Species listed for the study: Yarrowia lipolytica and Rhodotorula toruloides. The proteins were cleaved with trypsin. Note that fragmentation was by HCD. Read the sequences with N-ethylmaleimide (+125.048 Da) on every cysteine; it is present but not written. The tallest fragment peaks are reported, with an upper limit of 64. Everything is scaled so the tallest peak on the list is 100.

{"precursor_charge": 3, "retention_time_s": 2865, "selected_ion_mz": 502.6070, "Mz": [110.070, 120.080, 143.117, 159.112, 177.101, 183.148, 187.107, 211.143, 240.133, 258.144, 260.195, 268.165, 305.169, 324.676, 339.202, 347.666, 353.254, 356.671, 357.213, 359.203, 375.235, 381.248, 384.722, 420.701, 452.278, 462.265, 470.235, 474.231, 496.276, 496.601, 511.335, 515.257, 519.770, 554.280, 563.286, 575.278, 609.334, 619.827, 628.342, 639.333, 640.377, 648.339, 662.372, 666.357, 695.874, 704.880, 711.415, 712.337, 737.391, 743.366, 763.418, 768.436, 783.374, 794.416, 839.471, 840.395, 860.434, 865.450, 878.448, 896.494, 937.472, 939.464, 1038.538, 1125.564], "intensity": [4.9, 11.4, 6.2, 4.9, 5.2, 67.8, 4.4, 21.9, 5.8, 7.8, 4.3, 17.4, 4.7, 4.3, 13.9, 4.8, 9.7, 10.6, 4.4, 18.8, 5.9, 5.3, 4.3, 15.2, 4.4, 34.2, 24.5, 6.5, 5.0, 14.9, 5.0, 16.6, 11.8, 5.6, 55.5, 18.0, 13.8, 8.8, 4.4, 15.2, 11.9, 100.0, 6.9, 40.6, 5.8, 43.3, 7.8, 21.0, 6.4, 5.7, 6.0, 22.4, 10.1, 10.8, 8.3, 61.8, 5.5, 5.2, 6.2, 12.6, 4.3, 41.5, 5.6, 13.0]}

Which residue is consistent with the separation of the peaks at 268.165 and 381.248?
With a residue mass of 113.084, leucine or isoleucine (L/I) matches the gap of 113.083.

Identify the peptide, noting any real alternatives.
{"PLGISVVGAHTDSPR": "very strong, 99%"}

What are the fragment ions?
ion	m/z
imm(H)	110.070
internal SV-CO	159.112
a_2	183.148
internal SV	187.107
b_2	211.143
internal GIS-H2O	240.133
internal GIS	258.144
b_3	268.165
y_6-H2O^2	347.666
a_4	353.254
y_6^2	356.671
internal GISV	357.213
y_3	359.203
b_4	381.248
y_8^2	420.701
y_9^2	470.235
y_4	474.231
p-H2O^3	496.601
y_10^2	519.770
y_11-H2O^2	554.280
y_11^2	563.286
y_5	575.278
y_12^2	619.827
y_13-H2O^2	639.333
y_13^2	648.339
b_14^2	666.357
y_14-H2O^2	695.874
y_14^2	704.880
y_6	712.337
y_7	783.374
y_8	840.395
y_9	939.464
y_10	1038.538
y_11	1125.564

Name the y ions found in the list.
y3, y4, y5, y6, y7, y8, y9, y10, y11, y12, y13 and y14.